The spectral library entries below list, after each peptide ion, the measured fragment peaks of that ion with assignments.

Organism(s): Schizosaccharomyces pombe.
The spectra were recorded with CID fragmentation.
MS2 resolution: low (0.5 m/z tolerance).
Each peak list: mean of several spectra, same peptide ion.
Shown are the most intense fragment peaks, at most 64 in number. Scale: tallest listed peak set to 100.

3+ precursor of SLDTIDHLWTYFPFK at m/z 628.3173
[255.9, 2] [316.2, 3](b3+) [381.3, 2] [383.0, 2] [384.2, 3]
[391.4, 3] [401.4, 2] [433.3, 2] [439.5, 2] [461.0, 3]
[478.4, 2] [511.6, 2] [527.3, 7] [530.4, 4](b5+) [533.9, 3]
[538.5, 4](y4+) [541.4, 10](b9++) [543.3, 2] [548.3, 3] [556.4, 4]
[565.0, 2] [567.4, 2] [568.9, 7] [569.4, 3] [571.4, 9]
[572.7, 2] [573.8, 5] [577.4, 8] [581.3, 4] [582.3, 2]
[584.1, 8] [585.5, 4] [587.4, 9] [588.4, 4] [592.0, 11](b10++)
[593.0, 5] [598.2, 3] [657.7, 2] [664.3, 2] [677.7, 7]
[685.5, 4] [701.9, 6] [708.5, 2] [710.2, 5] [718.5, 3]
[734.0, 4](y11++) [738.3, 3] [745.6, 10] [748.3, 3] [760.0, 6]
[784.5, 12](y12++ or y6-H2O+) [785.6, 2] [802.3, 11](y6+) [824.4, 3] [833.1, 47](y13-H2O++)
[833.8, 11] [842.1, 100](y13++) [843.3, 23] [844.3, 5] [868.6, 10]
[887.6, 3] [1011.5, 3] [1054.9, 2] [1082.5, 3]
Confidence in the match: confident, 99%

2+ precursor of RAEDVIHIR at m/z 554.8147
[175.0, 8](y1+) [340.2, 4](b3-NH3+) [350.3, 4] [357.2, 10](b3+) [402.8, 8]
[411.4, 22](b7++) [425.3, 6](y3+) [439.1, 5] [440.2, 4] [455.2, 27](b4-NH3+)
[456.3, 5](b4-NH3+ M+1) [467.9, 9](b8++ or y8-H2O++) [472.2, 86](b4+) [473.3, 16](b4+ M+1) [489.6, 6]
[490.3, 4] [497.8, 5] [501.5, 7] [505.2, 5] [517.0, 6]
[518.5, 8] [519.3, 20] [521.5, 5] [522.4, 4] [523.3, 5]
[525.0, 13] [526.6, 4] [528.0, 6] [531.6, 4] [532.5, 6]
[533.7, 5] [536.4, 20] [537.3, 15] [538.3, 8](y4+) [542.1, 6]
[545.2, 34] [546.1, 87](prec-H2O++) [546.9, 20] [571.4, 5](b5+) [620.4, 4](y5-NH3+)
[637.4, 100](y5+) [638.4, 28](y5+ M+1) [650.3, 7] [651.4, 8] [656.4, 4](a6+)
[667.4, 4](b6-NH3+) [684.4, 22](b6+) [685.4, 5](b6+ M+1) [750.3, 4] [752.4, 15](y6+)
[753.5, 4](y6+ M+1) [804.4, 5](b7-NH3+) [805.4, 4] [821.4, 17](b7+) [822.4, 5](b7+ M+1)
[881.4, 5](y7+) [906.5, 10](a8+) [907.4, 4] [934.5, 16](b8+) [935.5, 7]
[951.7, 4] [952.6, 15](y8+) [953.6, 6](y8+ M+1) [1049.5, 5]
Confidence in the match: confident, 99%

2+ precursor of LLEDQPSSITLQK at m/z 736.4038
[227.2, 4](b2+) [275.2, 3](y2+) [355.2, 5] [356.1, 4] [358.2, 3]
[373.1, 3] [388.3, 3](y3+) [451.1, 3] [468.4, 4] [470.3, 3]
[471.3, 7] [486.1, 4] [489.4, 19](y4+) [490.4, 2](y4+ M+1) [551.3, 2]
[564.1, 3] [571.2, 3] [581.3, 8](b5-H2O+) [582.5, 5] [599.4, 22](b5+)
[600.5, 4](b5+ M+1) [602.4, 4](y5+) [614.7, 4] [623.4, 7](y11++) [644.0, 3]
[679.6, 6] [680.3, 4] [683.0, 5] [685.5, 2] [689.6, 6](y6+)
[692.3, 4] [696.4, 4](b6+) [703.3, 4] [704.9, 3] [710.1, 2]
[713.9, 3] [718.5, 11] [719.5, 5] [721.2, 4] [727.2, 14](prec-H2O++)
[728.3, 5] [776.5, 5](y7+) [837.4, 2] [855.6, 3](y8-H2O+) [857.2, 3]
[873.5, 100](y8+) [874.5, 27](y8+ M+1) [965.5, 4](b9-H2O+) [983.4, 10](b9+) [984.5, 8]
[985.6, 4] [1001.5, 12](y9+) [1002.8, 4] [1084.5, 2](b10+) [1116.6, 17](y10+)
[1117.7, 5](y10+ M+1) [1179.4, 2] [1197.7, 4](b11+) [1228.8, 2] [1245.7, 12](y11+)
[1246.8, 5](y11+ M+1) [1307.9, 2] [1325.7, 5](b12+) [1326.7, 3](b12+ M+1)
Confidence in the match: confident, 99%

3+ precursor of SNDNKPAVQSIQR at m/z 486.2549
[175.1, 4](y1+) [184.9, 5] [199.0, 5] [202.0, 6](b2+) [299.7, 6]
[303.2, 18](y2+) [307.3, 19] [314.3, 6] [316.2, 9](y5++) [369.4, 4]
[371.8, 22] [385.9, 5] [387.7, 17] [396.2, 19] [399.9, 8]
[405.2, 19] [414.2, 8] [416.1, 25](y3+) [419.4, 6] [422.2, 5]
[427.3, 11] [429.7, 73] [430.8, 11] [440.9, 7] [441.9, 7]
[445.1, 8] [447.4, 4] [450.1, 17](y8++) [451.0, 9] [453.1, 4]
[454.2, 11] [455.0, 5] [456.9, 8] [458.0, 12] [459.7, 38]
[460.4, 18] [462.2, 6] [494.7, 8] [503.4, 59](y4+) [504.7, 10]
[512.6, 5] [513.8, 15](y9++) [544.3, 52] [544.9, 14] [561.7, 7]
[570.9, 24](y10++) [596.5, 6] [614.4, 12] [615.9, 7] [619.8, 22]
[628.2, 100](y11++) [628.9, 39] [631.3, 48](y5+) [632.1, 13] [635.9, 6]
[644.6, 5] [658.7, 15] [663.5, 4] [676.4, 5] [710.5, 12]
[727.0, 9] [760.4, 14] [826.3, 13](b8+) [898.6, 7](y8+)
Confidence in the match: confident, 99%

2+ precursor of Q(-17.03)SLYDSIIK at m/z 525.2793
[260.3, 9](y2+) [312.2, 7](b3+) [360.8, 8] [416.7, 6] [426.3, 7](y7++)
[433.6, 7] [440.3, 6] [447.1, 11] [448.4, 7] [452.0, 7]
[460.4, 28](y4+) [475.3, 33](b4+) [479.5, 8] [481.4, 7] [485.9, 6]
[486.9, 9] [489.0, 9] [490.0, 6] [492.7, 8] [494.2, 18]
[497.0, 9] [498.6, 20] [503.7, 18] [505.0, 7] [507.2, 36]
[508.3, 11] [509.5, 11] [511.4, 9] [512.8, 33] [514.0, 25]
[516.1, 100](prec-H2O++) [517.0, 27] [519.0, 16] [553.9, 7] [557.4, 6](y5-H2O+)
[570.2, 7] [575.4, 68](y5+) [584.9, 6] [590.2, 25](b5+) [605.9, 11]
[607.2, 13] [613.4, 15] [634.3, 6] [636.2, 6] [638.4, 10]
[641.2, 7] [643.9, 6] [648.0, 9] [653.0, 7] [657.0, 9]
[662.9, 38] [665.2, 6] [667.0, 12] [673.3, 7] [679.7, 7]
[694.2, 8] [706.5, 6] [720.3, 7](y6-H2O+) [723.6, 9] [738.4, 24](y6+)
[772.3, 12](b7-H2O+) [786.4, 10] [790.3, 12](b7+) [903.3, 64](b8+)
Confidence in the match: confident, 99%

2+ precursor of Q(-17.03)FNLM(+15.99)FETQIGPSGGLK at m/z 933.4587
[373.2, 4](b3+) [486.1, 4](b4+) [558.4, 16](y6+) [597.2, 3](y7-H2O+) [615.4, 77](y7+)
[616.3, 8] [633.2, 15](b5+) [728.5, 25](y8+) [738.0, 3] [747.5, 4](y14++)
[752.3, 2](a6+) [780.3, 9](b6+) [794.3, 6] [801.5, 4] [804.3, 3](y15++)
[838.7, 2] [842.3, 4] [851.7, 11] [856.5, 6](y9+) [872.3, 3]
[876.9, 5] [880.7, 10] [892.4, 5](b7-NH3+) [893.5, 4] [898.4, 11]
[899.7, 4] [901.7, 7] [906.7, 8] [909.3, 18](b7+) [910.2, 5](b7+ M+1)
[911.7, 6] [912.4, 7] [915.4, 15] [916.2, 15] [917.8, 4]
[921.7, 7] [957.5, 21](y10+) [992.4, 4](b8-H2O+) [997.2, 3] [1010.3, 10](b8+)
[1068.8, 3] [1086.5, 10](y11+) [1087.4, 4](y11+ M+1) [1089.9, 2] [1097.7, 3]
[1120.3, 3] [1129.8, 4] [1138.4, 11](b9+) [1142.4, 6] [1215.4, 4]
[1233.6, 23](y12+) [1234.5, 5] [1251.4, 100](b10+) [1252.6, 21](b10+ M+1) [1308.3, 20]
[1309.4, 4] [1323.6, 2] [1327.4, 5] [1380.6, 5](y13+) [1468.3, 2]
[1474.5, 4] [1587.4, 5] [1719.5, 5] [1721.6, 2]
Confidence in the match: confident, 99%